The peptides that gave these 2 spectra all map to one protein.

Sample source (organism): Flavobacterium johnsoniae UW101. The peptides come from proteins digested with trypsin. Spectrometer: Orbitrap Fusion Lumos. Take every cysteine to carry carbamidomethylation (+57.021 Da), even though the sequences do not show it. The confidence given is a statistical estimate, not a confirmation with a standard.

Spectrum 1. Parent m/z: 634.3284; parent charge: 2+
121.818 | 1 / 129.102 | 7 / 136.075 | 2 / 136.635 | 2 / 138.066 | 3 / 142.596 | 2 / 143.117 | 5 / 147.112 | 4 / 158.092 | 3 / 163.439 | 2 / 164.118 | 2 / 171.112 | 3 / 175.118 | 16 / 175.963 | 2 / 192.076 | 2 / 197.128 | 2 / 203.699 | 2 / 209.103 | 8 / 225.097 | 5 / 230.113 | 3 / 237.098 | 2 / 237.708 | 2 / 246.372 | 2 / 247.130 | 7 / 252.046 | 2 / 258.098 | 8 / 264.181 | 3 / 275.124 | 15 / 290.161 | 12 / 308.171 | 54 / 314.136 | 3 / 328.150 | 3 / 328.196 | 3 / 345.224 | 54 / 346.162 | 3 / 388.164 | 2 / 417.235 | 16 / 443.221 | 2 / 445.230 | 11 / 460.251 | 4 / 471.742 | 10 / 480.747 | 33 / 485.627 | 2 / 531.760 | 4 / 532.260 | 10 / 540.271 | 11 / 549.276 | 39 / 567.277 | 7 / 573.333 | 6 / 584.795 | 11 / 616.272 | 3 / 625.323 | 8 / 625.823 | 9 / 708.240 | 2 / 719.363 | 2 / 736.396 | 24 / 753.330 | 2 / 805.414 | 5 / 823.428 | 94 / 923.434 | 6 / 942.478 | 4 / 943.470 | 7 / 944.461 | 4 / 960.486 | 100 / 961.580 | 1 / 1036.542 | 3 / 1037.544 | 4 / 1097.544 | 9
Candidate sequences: {"VAHHSYLDGLR": "99%"}
Fragment annotation:
- immonium Y, 136.075
- a(2), 143.117
- y(1)-NH3, 158.092
- b(2), 171.112
- y(1), 175.118
- int. AH, 209.103
- int. HS, 225.097
- int. HH-CO, 247.130
- int. HH, 275.124
- b(3)-H2O, 290.161
- b(3), 308.171
- y(3)-NH3, 328.196
- y(3), 345.224
- int. AHH, 346.162
- int. HSY, 388.164
- a(4), 417.235
- y(4)-NH3, 443.221
- b(4), 445.230
- y(4), 460.251
- y(8)-H2O++, 471.742
- y(8)++, 480.747
- b(5), 532.260
- y(9)-H2O++, 540.271
- y(9)++, 549.276
- y(5), 573.333
- y(10)++, 584.795
- prec-H2O++, 625.323
- prec-H2O++ isotope, 625.823
- y(6)-NH3, 719.363
- y(6), 736.396
- y(7)-H2O, 805.414
- y(7), 823.428
- b(8), 923.434
- y(8)-H2O, 942.478
- y(8), 960.486
- y(9), 1097.544

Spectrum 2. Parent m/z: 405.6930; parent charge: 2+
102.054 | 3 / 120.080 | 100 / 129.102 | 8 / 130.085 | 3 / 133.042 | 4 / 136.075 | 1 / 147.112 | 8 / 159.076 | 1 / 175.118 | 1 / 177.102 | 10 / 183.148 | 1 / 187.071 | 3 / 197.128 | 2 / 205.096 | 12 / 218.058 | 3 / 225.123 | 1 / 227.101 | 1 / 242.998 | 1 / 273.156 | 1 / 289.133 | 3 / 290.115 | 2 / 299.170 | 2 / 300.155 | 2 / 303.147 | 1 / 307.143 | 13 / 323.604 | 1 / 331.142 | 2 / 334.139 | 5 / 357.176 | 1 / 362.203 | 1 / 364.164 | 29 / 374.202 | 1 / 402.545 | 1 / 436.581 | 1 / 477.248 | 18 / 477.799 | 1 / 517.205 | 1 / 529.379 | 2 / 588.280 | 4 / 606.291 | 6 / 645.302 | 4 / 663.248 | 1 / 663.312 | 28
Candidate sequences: {"FGEIGCK": "99%"}
Fragment annotation:
- immonium E, 102.054
- immonium F, 120.080
- y(1)-H2O, 129.102
- y(1)-NH3, 130.085
- immonium C(cam), 133.042
- y(1), 147.112
- int. GE-CO, 159.076
- a(2), 177.102
- int. GE, 187.071
- b(2), 205.096
- int. GC, 218.058
- y(2)-H2O, 289.133
- y(2)-NH3, 290.115
- int. GEI, 300.155
- y(2), 307.143
- int. IGC, 331.142
- b(3), 334.139
- int. GEIG, 357.176
- y(3), 364.164
- y(4), 477.248
- y(5)-H2O, 588.280
- y(5), 606.291
- y(6)-H2O, 645.302
- y(6), 663.312

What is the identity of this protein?
Aromatic amino acid hydroxylase (Fjoh_1902, A5FIM7).

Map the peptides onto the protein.
VAHHSYLDGLR (52-62), FGEIGCK (152-158).

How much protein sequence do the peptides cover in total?
Coverage = 18/585 residues = 3%.